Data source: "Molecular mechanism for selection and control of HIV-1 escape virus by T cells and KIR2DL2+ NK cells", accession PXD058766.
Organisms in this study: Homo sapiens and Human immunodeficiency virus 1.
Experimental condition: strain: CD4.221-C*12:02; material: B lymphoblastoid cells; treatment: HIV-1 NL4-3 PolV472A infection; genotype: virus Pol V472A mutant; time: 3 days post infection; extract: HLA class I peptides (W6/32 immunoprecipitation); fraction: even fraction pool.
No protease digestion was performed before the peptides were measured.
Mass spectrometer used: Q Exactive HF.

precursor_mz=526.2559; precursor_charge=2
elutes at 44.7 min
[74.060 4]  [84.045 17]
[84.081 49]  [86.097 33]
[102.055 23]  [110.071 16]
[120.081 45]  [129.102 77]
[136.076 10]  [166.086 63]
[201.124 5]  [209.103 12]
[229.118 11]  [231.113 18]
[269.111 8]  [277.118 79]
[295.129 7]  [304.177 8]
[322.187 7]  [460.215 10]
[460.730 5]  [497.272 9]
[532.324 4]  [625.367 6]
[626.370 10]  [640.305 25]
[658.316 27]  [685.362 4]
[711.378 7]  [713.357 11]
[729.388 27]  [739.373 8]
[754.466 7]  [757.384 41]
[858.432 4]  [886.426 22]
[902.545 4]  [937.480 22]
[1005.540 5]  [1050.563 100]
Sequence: STRDPTVEF
Confidence in the match: 0.99
Modified residues: none | Error: -0.9 ppm | Intensity explained: 47% | Backbone bonds with an ion: 4 of 8 | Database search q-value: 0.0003 | Organism: Homo sapiens
Annotation:
[74.060 4](imm(T))  [84.045 17](imm(E-H2O))
[84.081 49](?)  [86.097 33](?)
[102.055 23](imm(E))  [110.071 16](?)
[120.081 45](imm(F))  [129.102 77](?)
[136.076 10](?)  [166.086 63](y1+)
[201.124 5](?)  [209.103 12](?)
[229.118 11](?)  [231.113 18](?)
[269.111 8](?)  [277.118 79](y2-H2O+)
[295.129 7](y2+)  [304.177 8](?)
[322.187 7](?)  [460.215 10](b4+)
[460.730 5](?)  [497.272 9](?)
[532.324 4](?)  [625.367 6](?)
[626.370 10](?)  [640.305 25](b6-H2O+)
[658.316 27](b6+)  [685.362 4](?)
[711.378 7](?)  [713.357 11](?)
[729.388 27](a7+)  [739.373 8](b7-H2O+)
[754.466 7](?)  [757.384 41](b7+)
[858.432 4](a8+)  [886.426 22](b8+)
[902.545 4](?)  [937.480 22](?)
[1005.540 5](?)  [1050.563 100](?)